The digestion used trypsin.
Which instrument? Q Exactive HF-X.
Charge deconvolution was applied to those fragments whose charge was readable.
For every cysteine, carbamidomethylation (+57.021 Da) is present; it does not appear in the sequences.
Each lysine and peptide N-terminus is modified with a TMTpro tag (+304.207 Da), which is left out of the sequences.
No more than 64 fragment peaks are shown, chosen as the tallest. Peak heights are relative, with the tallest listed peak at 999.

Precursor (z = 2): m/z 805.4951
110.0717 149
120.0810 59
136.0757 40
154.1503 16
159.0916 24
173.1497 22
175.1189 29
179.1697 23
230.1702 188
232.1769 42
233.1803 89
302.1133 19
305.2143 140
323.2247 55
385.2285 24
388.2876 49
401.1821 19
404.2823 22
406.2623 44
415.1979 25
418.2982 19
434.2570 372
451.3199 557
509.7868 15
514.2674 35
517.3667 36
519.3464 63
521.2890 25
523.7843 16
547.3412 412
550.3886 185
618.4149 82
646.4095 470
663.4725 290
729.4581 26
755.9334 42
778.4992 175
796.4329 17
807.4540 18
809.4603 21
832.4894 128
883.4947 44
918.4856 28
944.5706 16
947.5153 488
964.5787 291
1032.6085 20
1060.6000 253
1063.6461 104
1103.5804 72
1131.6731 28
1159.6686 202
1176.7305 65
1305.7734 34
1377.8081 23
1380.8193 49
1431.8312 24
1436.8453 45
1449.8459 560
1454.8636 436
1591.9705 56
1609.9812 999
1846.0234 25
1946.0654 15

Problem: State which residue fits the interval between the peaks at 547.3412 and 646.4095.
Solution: Gap 99.0683: valine (V), residue mass 99.0684.

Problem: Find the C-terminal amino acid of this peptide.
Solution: Lysine (K)

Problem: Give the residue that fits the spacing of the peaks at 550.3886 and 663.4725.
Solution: The match is leucine or isoleucine (L/I): gap 113.0839, residue mass 113.0841.

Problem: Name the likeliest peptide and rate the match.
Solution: ELVWDLVK (prob. 99%)

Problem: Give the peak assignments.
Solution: 159.0916 imm(W), 302.1133 int WD, 305.2143 cleaved tag, 401.1821 int VWD, 406.2623 a1+, 415.1979 int WDL, 434.2570 b1+, 451.3199 y1+, 514.2674 int LVWD, 519.3464 a2+, 547.3412 b2+, 550.3886 y2+, 618.4149 a3+, 646.4095 b3+, 663.4725 y3+, 778.4992 y4+, 832.4894 b4+, 947.5153 b5+, 964.5787 y5+, 1032.6085 a6+, 1060.6000 b6+, 1063.6461 y6+, 1131.6731 a7+, 1159.6686 b7+, 1176.7305 y7+, 1609.9812 precursor+